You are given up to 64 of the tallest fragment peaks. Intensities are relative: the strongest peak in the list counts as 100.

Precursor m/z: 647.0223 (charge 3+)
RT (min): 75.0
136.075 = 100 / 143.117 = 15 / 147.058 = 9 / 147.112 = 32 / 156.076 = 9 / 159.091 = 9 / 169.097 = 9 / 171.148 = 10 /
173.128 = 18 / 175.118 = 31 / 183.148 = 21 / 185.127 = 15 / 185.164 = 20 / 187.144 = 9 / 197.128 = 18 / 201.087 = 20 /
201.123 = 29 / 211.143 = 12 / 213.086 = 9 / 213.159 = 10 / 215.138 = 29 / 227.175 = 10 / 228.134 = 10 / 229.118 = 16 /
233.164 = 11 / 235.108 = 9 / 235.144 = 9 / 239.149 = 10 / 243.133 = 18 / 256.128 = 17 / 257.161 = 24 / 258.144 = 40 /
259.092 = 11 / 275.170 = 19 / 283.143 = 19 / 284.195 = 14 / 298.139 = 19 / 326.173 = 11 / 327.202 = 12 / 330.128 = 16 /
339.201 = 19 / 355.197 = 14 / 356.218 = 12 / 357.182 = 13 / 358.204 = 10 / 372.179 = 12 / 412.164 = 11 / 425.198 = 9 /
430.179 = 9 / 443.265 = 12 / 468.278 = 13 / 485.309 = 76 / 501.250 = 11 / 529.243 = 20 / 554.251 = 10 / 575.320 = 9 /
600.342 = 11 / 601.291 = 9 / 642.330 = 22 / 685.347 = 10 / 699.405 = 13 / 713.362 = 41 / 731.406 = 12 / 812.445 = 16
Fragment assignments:
| m/z | ion |
|---|---|
| 485.309 | y4 |
| 713.362 | b7 |
| 258.144 | y2-NH3 |
| 147.112 | y1 |
| 257.161 | y2-H2O |
| 642.330 | b6 |
| 529.243 | b5 |
| 339.201 | internal PLQ |
| 275.170 | y2 |
| 256.128 | internal PSA |
| 812.445 | b8 |
| 284.195 | internal AVL |
| 355.197 | internal PSAV |
| 699.405 | y6 |
| 468.278 | y4-NH3 |
| 412.164 | b4-H2O |
| 600.342 | y5 |
| 501.250 | a5 |
| 326.173 | internal DPL |
| 430.179 | b4 |
| 147.058 | a1 |
Match: C[Propionamide]PSAVLAVLDSLVDPLQK
Match confidence: 70%
Competing matches: another sequence or form, 30%
Measured neutral mass: 1938.045 Da

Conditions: Proteins were proteolysed with trypsin. Precursors were fragmented using HCD.